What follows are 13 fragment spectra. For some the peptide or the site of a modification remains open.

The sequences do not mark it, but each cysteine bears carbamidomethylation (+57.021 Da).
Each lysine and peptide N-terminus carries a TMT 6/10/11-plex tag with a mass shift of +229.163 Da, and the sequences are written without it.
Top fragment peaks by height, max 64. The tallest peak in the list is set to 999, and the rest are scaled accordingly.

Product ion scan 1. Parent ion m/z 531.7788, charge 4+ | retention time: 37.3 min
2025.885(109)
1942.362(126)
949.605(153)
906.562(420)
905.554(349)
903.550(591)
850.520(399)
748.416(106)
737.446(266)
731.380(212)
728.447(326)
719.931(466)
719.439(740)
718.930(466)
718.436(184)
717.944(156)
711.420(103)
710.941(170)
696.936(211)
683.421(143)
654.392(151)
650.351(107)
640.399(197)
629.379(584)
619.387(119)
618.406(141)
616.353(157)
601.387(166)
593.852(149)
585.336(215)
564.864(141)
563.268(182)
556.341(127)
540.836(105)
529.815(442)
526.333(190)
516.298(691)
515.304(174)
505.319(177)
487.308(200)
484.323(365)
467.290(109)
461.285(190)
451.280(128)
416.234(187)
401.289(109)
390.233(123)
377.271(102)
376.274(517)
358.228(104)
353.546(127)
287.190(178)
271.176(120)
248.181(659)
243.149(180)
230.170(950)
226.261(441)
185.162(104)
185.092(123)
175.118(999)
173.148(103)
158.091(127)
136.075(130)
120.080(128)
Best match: unassigned

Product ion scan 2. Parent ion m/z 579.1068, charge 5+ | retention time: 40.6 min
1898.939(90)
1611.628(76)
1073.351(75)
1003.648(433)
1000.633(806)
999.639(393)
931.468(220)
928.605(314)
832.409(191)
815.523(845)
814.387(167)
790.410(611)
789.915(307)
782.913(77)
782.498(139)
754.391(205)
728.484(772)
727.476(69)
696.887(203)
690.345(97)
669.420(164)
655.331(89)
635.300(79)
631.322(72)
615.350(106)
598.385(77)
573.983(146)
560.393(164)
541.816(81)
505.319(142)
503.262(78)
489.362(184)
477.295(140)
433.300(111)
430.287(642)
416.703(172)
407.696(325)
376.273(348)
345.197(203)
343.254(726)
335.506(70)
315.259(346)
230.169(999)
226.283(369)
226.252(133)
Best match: no peptide assigned

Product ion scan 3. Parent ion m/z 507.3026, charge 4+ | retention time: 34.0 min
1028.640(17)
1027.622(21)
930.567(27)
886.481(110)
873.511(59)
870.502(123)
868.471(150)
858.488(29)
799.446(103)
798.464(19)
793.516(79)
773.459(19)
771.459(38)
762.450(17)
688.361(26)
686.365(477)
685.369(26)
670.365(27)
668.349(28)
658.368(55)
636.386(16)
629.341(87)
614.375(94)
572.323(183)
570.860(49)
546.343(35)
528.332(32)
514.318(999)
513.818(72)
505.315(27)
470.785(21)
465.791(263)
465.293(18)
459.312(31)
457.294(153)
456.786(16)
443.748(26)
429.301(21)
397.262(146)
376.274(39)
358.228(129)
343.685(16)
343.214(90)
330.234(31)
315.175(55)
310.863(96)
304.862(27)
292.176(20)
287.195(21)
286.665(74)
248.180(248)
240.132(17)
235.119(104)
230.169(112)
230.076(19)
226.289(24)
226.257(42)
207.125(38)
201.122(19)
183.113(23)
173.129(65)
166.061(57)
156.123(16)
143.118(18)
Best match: no reliable match

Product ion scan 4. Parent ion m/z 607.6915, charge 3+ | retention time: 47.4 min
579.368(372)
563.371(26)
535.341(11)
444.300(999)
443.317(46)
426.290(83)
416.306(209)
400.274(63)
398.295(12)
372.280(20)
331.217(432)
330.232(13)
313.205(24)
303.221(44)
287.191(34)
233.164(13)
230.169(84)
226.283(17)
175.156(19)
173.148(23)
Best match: no peptide assigned

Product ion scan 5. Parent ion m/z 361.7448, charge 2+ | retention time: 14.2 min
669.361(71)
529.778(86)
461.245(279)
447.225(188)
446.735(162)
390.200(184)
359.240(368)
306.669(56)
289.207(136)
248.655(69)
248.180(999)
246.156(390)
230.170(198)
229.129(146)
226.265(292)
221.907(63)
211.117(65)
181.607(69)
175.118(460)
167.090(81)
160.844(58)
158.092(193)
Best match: unassigned

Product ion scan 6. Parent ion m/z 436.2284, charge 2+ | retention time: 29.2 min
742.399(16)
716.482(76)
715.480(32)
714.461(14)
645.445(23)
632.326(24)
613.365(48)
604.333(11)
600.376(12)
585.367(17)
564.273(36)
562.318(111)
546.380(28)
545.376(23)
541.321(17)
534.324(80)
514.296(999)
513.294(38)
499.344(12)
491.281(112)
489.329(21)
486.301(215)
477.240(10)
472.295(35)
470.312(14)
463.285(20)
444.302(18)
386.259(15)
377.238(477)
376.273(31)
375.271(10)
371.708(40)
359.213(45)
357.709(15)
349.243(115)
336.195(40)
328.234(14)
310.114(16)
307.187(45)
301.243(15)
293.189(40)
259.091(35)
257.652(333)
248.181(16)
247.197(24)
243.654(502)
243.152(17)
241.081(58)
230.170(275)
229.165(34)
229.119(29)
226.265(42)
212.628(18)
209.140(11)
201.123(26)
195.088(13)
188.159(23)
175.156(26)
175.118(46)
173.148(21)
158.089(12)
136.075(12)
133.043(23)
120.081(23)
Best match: none found

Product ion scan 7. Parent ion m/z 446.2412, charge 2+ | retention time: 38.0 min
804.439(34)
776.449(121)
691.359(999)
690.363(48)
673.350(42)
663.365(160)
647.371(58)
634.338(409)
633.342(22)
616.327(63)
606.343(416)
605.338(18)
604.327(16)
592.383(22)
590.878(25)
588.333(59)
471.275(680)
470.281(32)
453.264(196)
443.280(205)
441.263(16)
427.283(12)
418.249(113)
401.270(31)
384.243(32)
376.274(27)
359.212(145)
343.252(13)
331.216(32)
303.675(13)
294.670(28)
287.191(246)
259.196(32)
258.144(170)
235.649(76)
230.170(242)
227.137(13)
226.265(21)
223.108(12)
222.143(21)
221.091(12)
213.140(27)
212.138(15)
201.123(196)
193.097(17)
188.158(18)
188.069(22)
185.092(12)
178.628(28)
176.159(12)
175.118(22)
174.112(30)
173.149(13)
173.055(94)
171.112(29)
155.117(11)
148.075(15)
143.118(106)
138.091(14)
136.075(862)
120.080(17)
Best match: unassigned

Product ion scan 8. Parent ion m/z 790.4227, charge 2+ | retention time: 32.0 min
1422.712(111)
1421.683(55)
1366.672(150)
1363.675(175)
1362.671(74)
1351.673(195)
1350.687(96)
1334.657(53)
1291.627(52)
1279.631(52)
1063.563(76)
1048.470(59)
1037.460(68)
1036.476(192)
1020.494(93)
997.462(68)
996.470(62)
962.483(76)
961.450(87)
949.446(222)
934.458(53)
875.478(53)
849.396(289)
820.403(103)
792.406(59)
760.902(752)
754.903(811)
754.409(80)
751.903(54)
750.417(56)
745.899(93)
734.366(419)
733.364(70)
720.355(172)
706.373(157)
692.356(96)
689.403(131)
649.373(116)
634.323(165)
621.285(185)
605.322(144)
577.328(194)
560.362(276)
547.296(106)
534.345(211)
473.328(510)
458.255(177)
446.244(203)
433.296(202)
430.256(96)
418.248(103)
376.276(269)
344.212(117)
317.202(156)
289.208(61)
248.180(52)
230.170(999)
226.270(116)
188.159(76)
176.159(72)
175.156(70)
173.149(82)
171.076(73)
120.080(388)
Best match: unknown

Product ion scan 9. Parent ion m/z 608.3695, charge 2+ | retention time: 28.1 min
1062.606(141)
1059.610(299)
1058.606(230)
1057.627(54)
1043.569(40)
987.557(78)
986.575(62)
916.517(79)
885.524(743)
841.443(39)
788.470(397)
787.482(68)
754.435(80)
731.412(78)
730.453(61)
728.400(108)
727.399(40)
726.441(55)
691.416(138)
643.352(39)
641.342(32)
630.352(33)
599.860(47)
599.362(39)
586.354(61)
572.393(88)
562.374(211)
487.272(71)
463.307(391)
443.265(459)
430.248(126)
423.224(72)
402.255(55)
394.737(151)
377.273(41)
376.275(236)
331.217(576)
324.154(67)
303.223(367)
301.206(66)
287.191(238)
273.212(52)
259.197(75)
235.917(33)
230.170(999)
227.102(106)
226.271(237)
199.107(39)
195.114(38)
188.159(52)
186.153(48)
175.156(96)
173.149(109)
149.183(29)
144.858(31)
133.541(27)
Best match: TPPEVSK
Match probability: 90%
Elemental formula: C49[13C]8H96N10[15N]2O16
Mass error: -2.6 ppm
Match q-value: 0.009
Ion assignments:
  376.275 y1
  463.307 y2
  562.374 y3
  691.416 y4
  788.470 y5
  394.737 y5^2
  885.524 y6
  443.265 y6^2
  331.217 b1
  303.223 a1
  599.362 precursor-18^2
  599.860 precursor-17^2
  195.114 int. PP
  199.107 int. PE-28
  227.102 int. PE
  324.154 int. PPE
  423.224 int. PPEV
  230.170 tag ion

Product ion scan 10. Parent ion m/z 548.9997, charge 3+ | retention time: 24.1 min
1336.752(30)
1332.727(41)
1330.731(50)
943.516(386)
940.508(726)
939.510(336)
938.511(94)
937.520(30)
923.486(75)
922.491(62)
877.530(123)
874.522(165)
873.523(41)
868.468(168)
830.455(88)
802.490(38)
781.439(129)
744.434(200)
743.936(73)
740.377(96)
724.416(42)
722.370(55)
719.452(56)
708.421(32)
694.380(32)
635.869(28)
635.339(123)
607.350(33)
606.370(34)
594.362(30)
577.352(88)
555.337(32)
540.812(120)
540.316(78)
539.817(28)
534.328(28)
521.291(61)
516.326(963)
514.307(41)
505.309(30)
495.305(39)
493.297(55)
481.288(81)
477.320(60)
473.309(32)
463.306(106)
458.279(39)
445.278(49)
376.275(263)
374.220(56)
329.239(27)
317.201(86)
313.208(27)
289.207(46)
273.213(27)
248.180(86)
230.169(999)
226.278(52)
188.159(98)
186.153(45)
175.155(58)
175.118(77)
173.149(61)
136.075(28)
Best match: VEKPGGQDK
Match probability: 50%
Ion assignments:
  376.275 y1
  830.455 y6
  594.362 y7^2
  329.239 b1
  458.279 b2
  505.309 b6-17^2
  230.169 tag ion

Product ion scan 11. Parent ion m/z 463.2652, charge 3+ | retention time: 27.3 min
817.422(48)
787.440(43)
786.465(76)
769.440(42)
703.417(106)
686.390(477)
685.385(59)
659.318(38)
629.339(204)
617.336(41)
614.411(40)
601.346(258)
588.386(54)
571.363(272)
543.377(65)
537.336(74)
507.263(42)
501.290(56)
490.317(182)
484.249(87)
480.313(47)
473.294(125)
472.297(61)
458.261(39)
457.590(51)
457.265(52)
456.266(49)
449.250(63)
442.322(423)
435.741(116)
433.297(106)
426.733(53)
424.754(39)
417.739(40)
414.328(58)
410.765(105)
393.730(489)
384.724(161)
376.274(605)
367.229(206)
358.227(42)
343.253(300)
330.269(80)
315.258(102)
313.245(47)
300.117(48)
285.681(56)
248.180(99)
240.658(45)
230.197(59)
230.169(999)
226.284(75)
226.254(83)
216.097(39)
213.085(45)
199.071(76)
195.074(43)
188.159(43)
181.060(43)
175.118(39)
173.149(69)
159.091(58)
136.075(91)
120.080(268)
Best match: not identified

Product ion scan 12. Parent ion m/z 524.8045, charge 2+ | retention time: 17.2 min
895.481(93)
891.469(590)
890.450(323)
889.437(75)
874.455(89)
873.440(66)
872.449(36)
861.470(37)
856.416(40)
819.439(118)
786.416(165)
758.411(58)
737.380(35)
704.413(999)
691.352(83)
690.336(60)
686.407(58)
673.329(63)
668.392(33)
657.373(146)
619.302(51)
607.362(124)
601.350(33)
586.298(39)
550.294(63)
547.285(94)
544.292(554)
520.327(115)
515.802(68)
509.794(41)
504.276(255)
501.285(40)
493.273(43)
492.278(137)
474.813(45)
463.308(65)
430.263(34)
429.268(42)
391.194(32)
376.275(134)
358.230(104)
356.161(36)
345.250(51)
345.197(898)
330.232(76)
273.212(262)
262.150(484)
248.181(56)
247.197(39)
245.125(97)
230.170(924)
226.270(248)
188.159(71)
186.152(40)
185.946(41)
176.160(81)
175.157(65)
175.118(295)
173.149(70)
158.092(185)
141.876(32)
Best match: not identified

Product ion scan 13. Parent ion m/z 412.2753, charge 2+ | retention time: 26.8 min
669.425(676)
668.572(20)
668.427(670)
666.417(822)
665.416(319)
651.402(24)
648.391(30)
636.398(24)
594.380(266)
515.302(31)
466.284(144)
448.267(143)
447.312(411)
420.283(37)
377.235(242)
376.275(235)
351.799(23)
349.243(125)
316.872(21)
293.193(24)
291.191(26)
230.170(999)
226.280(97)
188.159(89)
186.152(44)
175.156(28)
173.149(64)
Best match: no peptide assigned

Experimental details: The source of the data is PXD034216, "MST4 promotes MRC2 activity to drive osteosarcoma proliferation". The sample analysed here came from Homo sapiens. Conditions of this sample: strain: SaOS-2; material: osteosarcoma cells; tmt mix: MST4 overexpression and empty vector control, three replicates each. Peptides were produced with trypsin as the protease. Instrument: Orbitrap Fusion; fragmentation: HCD.